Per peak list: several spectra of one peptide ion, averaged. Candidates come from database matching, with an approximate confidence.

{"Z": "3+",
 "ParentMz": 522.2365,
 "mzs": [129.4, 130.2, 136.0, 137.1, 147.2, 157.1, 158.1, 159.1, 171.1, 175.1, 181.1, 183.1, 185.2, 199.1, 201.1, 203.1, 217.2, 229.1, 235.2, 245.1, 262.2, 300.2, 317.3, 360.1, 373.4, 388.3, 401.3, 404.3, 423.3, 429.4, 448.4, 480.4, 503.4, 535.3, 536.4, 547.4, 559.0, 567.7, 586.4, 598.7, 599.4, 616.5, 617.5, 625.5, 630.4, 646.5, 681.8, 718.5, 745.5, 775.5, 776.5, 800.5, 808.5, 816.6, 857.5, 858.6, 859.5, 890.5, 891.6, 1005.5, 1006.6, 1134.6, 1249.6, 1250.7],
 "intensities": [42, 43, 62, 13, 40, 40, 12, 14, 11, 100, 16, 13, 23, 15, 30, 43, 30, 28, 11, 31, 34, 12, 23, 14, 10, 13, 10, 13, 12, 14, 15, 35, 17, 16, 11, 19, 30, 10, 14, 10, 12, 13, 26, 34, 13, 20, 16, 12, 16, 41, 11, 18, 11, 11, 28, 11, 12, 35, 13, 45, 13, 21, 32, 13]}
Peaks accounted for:
130.2  y1-NH3
136.0  immonium Y
147.2  y1
175.1  a2
185.2  b2-H2O
203.1  b2
317.3  y3
388.3  y7^2
480.4  y4
503.4  y9^2
559.0  y10-H2O^2
567.7  y10^2
599.4  y5-H2O
617.5  y5
625.5  y11^2
681.8  y12^2
718.5  y6
775.5  y7
776.5  y7 13C
890.5  y8
891.6  y8 13C
1005.5  y9
1006.6  y9 13C
1134.6  y10
1249.6  y11
1250.7  y11 13C
Interpretation: MALDEDDGTHYGLK
Chance of being right: 0.99
Mods: none; Formula: C66H101N17O25S; Theoretical neutral mass: 1563.6875 Da; Intensity explained: 54%

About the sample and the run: Sample: Zea mays. Fragmentation type: HCD. Fragments were measured at unit resolution, so match them within 0.5 m/z.